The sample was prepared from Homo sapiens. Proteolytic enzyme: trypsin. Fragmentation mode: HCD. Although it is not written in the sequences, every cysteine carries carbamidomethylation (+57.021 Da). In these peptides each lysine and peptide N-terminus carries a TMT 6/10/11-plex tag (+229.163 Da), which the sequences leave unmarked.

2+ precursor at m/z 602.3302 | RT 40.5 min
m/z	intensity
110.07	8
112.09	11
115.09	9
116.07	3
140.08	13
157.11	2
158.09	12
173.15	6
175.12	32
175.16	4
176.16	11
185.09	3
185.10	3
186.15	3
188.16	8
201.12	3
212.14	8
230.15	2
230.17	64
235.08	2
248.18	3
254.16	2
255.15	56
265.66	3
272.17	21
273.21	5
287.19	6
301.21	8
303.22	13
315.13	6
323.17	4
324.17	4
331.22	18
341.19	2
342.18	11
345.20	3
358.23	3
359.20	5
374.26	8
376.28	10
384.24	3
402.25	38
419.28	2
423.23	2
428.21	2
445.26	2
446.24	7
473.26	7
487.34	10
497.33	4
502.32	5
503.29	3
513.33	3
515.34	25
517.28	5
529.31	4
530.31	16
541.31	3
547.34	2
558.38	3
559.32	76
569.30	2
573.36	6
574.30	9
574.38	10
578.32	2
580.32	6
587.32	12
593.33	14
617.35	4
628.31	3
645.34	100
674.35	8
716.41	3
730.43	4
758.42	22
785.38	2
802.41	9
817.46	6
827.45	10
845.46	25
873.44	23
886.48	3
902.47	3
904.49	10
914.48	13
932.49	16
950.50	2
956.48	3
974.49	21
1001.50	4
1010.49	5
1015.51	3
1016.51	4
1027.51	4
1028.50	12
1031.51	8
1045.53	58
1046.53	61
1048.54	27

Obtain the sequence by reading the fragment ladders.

The precursor ion (m/z 602.3302, charge 2+) has a neutral mass of 1202.646 Da.

y series, reading in from the C-terminus, initial value water plus a proton (19.018):
y1 175.12: +156.10 = R
y2 272.17: +97.05 = P
y3 359.20: +87.03 = S
y4 446.24: +87.04 = S
y5 559.32: +113.08 = L/I
y6 674.35: +115.03 = D
y7 802.41: +128.06 = Q
y8 873.44: +71.03 = A
From the last y ion up to MH+: 330.21 = T with the terminal +229.16

For the b series, read from the N-terminus and start from a proton (1.007):
b1 331.22: +330.21 = T with the terminal +229.16
b2 402.25: +71.03 = A
b3 530.31: +128.06 = Q
b4 645.34: +115.03 = D
b5 758.42: +113.08 = L/I
b6 845.46: +87.04 = S
b7 932.49: +87.03 = S
From: last b ion; to: whole peptide (MH+ - H2O); difference: 253.15 = possibly P + R

The matched sequence, TAQDLSSPR, has a theoretical mass of 1202.646 Da. The ladders do not distinguish L from I.

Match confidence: secure, 99%
Explained peaks:
175.12 → y1
272.17 → y2
359.20 → y3
446.24 → y4
559.32 → y5
674.35 → y6
802.41 → y7
873.44 → y8
331.22 → b1
402.25 → b2
530.31 → b3
645.34 → b4
758.42 → b5
845.46 → b6
932.49 → b7
157.11 → y1-H2O
158.09 → y1-NH3
254.16 → y2-H2O
255.15 → y2-NH3
341.19 → y3-H2O
342.18 → y3-NH3
541.31 → y5-H2O
785.38 → y7-NH3
428.21 → y8-H2O++
384.24 → b2-H2O
628.31 → b4-NH3
827.45 → b6-H2O
914.48 → b7-H2O
303.22 → a1
374.26 → a2
502.32 → a3
617.35 → a4
730.43 → a5
817.46 → a6
904.49 → a7
593.33 → parent-H2O++
185.09 → int(SP)
201.12 → int(LS)
315.13 → int(AQD)
112.09 → immonium R-NH3
230.17 → tag ion